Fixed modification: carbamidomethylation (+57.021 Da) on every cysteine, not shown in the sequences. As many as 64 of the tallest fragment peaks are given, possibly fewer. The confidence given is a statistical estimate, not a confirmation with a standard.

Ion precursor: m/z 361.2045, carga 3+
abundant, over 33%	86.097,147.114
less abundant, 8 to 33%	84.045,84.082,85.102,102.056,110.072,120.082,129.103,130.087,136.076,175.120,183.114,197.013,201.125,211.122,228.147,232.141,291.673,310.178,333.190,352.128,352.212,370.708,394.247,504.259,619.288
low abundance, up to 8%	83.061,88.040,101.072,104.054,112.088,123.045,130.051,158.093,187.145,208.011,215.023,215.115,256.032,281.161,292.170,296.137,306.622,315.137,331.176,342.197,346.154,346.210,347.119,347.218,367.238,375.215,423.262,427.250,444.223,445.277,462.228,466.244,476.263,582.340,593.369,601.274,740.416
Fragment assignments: 147.114 = y1 +K; 346.210 = y3 +AQ; 445.277 = y4 +V; 582.340 = y5 +H; 291.673 = y5²⁺; 370.708 = y7²⁺ +GT; 427.250 = y8²⁺ +L; 129.103 = y1-H2O; 130.087 = y1-NH3; 333.190 = y6-H2O²⁺; 102.056 = a1; 201.125 = a2; 296.137 = int GTH; 84.045 = immonium E-H2O; 84.082 = immonium K-NH3; 86.097 = immonium L/I; 101.072 = immonium Q; 110.072 = immonium H
Best match: EVLGTHVAQK, 99%
Formula: C47H80N14O15 | Monoisotopic mass: 1080.5928 Da | Explained intensity: 49% | Precursor neutral mass: 1080.592 Da | Order not fixed by the main ion series: E1-V2, G4-T5, A8-Q9

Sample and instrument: Digestion of the proteins employed trypsin. The instrument in this experiment was Q Exactive.